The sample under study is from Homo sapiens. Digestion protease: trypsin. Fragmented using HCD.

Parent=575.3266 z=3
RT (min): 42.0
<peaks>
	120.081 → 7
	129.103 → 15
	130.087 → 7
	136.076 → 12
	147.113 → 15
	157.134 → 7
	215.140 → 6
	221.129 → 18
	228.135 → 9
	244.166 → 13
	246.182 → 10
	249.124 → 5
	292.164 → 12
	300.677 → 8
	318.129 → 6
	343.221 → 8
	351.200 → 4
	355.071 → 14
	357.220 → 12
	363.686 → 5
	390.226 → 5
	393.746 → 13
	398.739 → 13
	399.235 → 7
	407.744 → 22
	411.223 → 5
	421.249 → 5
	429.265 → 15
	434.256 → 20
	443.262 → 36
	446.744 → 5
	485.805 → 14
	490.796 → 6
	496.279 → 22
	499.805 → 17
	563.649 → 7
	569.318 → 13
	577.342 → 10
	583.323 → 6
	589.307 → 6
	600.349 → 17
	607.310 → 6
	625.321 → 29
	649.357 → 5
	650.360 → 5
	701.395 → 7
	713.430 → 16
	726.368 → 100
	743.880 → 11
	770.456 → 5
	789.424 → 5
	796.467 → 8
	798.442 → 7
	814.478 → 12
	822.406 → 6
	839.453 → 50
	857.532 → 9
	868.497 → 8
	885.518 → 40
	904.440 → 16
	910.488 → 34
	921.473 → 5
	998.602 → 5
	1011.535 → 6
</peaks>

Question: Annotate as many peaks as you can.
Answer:
726.37 → y6
839.45 → y7
885.52 → b8
443.26 → b8++
910.49 → y8
625.32 → y5
496.28 → y4
407.74 → b7++
434.26 → b8-H2O++
499.81 → b9++
600.35 → b5
713.43 → b6
129.10 → y1-H2O
147.11 → y1
398.74 → b7-H2O++
569.32 → precursor-H2O+++
357.22 → b6++
136.08 → immonium Y
814.48 → b7
292.16 → b5-NH3++
246.18 → y2
868.50 → b8-NH3
300.68 → b5++
796.47 → b7-H2O
130.09 → y1-NH3
798.44 → y14++
399.24 → b7-NH3++
490.80 → b9-H2O++
1011.54 → y9
607.31 → y5-H2O
318.13 → internal TES
215.14 → internal LT
583.32 → b5-NH3
998.60 → b9
446.74 → y8-H2O++
649.36 → b12-H2O++
363.69 → y6++
411.22 → y7-H2O++
789.42 → b14++

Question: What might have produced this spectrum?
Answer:
1. KIRSDLTALTESYVK | 99%

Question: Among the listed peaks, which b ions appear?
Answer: b5, b6, b7, b8, b9 and b14.

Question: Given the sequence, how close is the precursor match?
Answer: Computed m/z 575.3245, giving +3.7 ppm error.